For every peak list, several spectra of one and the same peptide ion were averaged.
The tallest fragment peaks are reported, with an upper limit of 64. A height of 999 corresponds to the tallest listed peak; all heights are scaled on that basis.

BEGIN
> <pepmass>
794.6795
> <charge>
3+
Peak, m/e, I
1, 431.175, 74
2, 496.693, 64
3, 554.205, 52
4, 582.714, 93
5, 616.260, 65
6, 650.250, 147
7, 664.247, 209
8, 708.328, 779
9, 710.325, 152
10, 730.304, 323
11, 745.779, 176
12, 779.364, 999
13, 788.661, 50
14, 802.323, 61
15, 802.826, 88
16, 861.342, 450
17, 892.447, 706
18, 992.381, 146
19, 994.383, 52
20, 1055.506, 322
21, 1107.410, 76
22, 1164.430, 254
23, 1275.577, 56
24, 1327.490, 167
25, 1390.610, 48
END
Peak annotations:
| m/z | ion |
|---|---|
| 708.328 | y6+ |
| 779.364 | y7+ |
| 892.447 | y8+ |
| 1055.506 | y9+ |
| 1275.577 | y11+ |
| 1390.610 | y12+ |
| 616.260 | b5+ |
| 730.304 | b6+ |
| 861.342 | b7+ |
| 431.175 | b7++ |
| 992.381 | b8+ |
| 496.693 | b8++ |
| 1107.410 | b9+ |
| 554.205 | b9++ |
| 1164.430 | b10+ |
| 582.714 | b10++ |
| 1327.490 | b11+ |
| 664.247 | b11++ |
| 745.779 | b12++ |
| 802.323 | b13++ |
| 788.661 | parent-H2O+++ |
| 802.826 | b13++ M+1 |
Putative IDs:
- HYSLDNMMDGYYIAPAFMDK (confidence 99%)
Backbone bonds with an ion: 10 of 19; Order not fixed by the main ion series: H1-D5, P15-K20

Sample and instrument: The sample was obtained from Zea mays. MS2 fragmentation method: CID.